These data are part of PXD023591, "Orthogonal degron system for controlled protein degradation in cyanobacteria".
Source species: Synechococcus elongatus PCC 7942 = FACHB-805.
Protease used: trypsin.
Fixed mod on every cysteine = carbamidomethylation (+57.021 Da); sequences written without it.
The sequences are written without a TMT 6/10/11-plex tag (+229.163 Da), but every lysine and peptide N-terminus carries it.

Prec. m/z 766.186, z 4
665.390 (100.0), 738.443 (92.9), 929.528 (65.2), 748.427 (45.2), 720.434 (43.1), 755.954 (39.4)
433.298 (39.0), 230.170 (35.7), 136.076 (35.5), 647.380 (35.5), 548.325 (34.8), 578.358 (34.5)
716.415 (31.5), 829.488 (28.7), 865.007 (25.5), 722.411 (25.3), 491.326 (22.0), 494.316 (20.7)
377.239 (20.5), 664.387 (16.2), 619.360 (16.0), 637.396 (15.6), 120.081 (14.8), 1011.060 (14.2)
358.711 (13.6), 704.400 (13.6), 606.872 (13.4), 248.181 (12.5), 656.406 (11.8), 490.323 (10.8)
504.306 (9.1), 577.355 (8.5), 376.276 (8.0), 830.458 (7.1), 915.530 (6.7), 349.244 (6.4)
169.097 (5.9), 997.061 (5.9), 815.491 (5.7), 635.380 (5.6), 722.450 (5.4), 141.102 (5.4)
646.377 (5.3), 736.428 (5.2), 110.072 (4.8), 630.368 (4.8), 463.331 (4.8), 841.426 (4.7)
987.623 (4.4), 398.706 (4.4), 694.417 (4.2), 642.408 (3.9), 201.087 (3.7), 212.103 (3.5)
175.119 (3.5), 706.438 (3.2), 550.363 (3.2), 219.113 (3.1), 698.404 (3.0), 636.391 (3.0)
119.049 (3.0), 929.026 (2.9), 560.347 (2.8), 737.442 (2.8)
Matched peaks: 376.28 y1, 433.30 y2, 630.37 b4, 987.62 b5, 494.32 b5(2+), 606.87 b7(2+), 656.41 b8(2+), 720.43 b9(2+), 755.95 b10(2+), 865.01 b12(2+), 929.53 b13(2+), 1011.06 b14(2+), 698.40 y5-17, 120.08 F immonium, 136.08 Y immonium, 230.17 whole tag
Rank 1: SALEKPQVQAFAEYLVNPANGK (99%)
Chemical formula: C131[13C]12H228N31[15N]3O39; Theoretical neutral mass: 3060.7217 Da; Intensity explained: 35%; Protein: Phosphate-binding protein (Synpcc7942_2444, Q31KE5); Location: 271-292; Measured neutral mass: 3060.715 Da; Order not shown by the fragments: S1-E4, P6-Q7, F11-A12, L15-N20